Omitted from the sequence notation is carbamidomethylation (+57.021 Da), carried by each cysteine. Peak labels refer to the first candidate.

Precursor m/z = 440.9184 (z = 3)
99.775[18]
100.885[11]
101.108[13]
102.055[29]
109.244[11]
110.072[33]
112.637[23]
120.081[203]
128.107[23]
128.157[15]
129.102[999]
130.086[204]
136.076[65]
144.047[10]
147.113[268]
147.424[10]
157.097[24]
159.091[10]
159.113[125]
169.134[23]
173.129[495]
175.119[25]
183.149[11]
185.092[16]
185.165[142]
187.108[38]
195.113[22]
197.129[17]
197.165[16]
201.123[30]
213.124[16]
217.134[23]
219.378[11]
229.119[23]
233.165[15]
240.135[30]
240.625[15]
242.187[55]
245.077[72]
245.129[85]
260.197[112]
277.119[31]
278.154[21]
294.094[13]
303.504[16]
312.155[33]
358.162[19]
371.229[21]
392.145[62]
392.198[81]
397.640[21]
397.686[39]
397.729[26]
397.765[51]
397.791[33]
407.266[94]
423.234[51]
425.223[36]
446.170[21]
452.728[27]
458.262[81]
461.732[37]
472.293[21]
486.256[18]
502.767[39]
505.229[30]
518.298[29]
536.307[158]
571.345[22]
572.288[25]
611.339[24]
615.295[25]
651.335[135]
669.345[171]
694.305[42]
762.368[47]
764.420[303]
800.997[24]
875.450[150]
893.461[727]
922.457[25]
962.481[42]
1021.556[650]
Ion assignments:
* 147.113 = y1 +K
* 260.197 = y2 +L
* 407.266 = y3 +F
* 536.307 = y4 +E
* 651.335 = y5 +D
* 764.420 = y6 +L
* 893.461 = y7 +E
* 1021.556 = y8 +K
* 611.339 = y10^2 +SI
* 187.108 = b2 +VS
* 129.102 = y1-18
* 130.086 = y1-17
* 242.187 = y2-18
* 518.298 = y4-18
* 875.450 = y7-18
* 502.767 = y8-17^2
* 159.113 = a2
* 173.129 = int. SI-28
* 201.123 = int. SI
* 229.119 = int. LD
* 245.077 = int. DE
* 277.119 = int. EF
* 358.162 = int. ELD
* 371.229 = int. IKE
* 392.145 = int. DEF
* 458.262 = int. SIKE
* 486.256 = int. KELD
* 505.229 = int. LDEF
* 101.108 = Imm-K
* 102.055 = Imm-E
* 120.081 = Imm-F
Best match: VSIKELDEFLK
Posterior probability: 99%
Alternatives: -
Mods: none
Theoretical neutral mass: 1319.7337 Da
Share of listed intensity explained: 76%
Bonds covered: 10 of 10
Taxon: Schistosoma mansoni
Neutral mass: 1319.733 Da
Order taken from the database: none

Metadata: Taxon: Schistosoma mansoni. Adult worms perfused from mice at 45 days, fixed in RNAlater, microdissected; sonicated, RapiGest denaturation, reduction/alkylation, trypsin digestion; nano-LC-MS/MS DDA on Q Exactive HF, Orbitrap Fusion (CID/HCD) or Q Exactive (geLC). Conditions of this sample: material: esophageal fragment; time: adult, 45 days after mouse infection. Peptides were produced with trypsin as the protease.